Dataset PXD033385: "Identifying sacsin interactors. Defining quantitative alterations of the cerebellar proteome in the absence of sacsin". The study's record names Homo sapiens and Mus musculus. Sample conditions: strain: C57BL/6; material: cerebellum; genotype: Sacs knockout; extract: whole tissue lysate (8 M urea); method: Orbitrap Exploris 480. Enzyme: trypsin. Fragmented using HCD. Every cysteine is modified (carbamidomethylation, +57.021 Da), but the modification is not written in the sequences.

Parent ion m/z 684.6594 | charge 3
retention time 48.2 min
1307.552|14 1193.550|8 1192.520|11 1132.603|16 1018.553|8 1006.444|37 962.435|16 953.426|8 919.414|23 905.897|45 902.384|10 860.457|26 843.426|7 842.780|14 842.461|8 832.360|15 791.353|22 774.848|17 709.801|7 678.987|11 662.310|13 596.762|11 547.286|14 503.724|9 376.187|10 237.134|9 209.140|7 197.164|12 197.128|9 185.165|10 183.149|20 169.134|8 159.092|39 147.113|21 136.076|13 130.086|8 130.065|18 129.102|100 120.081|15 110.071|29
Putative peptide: KIFDLQDWSQEDERDK
ID confidence: 99%
Formula: C89H134N24O32
Calculated mass: 2050.9596 Da
Mass error: -1.6 ppm
Share of listed intensity explained: 73%
Bond coverage: 12 of 15
Protein: Succinate--CoA ligase [ADP-forming] subunit beta, mitochondrial (Sucla2, Q9Z2I9)
Organism: Mus musculus
Precursor neutral mass: 2050.956 Da
Stretches of unproven order: L5-Q6, E13-D15
Annotated peaks: immonium F at 120.08, y(1)-18 at 129.10, y(1)-17 at 130.09, y(1) at 147.11, immonium W at 159.09, int IFD at 376.19, y(8)^2+ at 503.72, y(4) at 547.29, y(9)^2+ at 596.76, y(5) at 662.31, precursor-17^3+ at 678.99, y(11)-17^2+ at 709.80, y(12)^2+ at 774.85, y(6) at 791.35, y(13)^2+ at 832.36, b(7)-17 at 843.43, b(7) at 860.46, y(7)-17 at 902.38, y(14)^2+ at 905.90, y(7) at 919.41, b(15)^2+ at 953.43, y(15)^2+ at 962.44, y(8) at 1006.44, y(9) at 1192.52, y(10) at 1307.55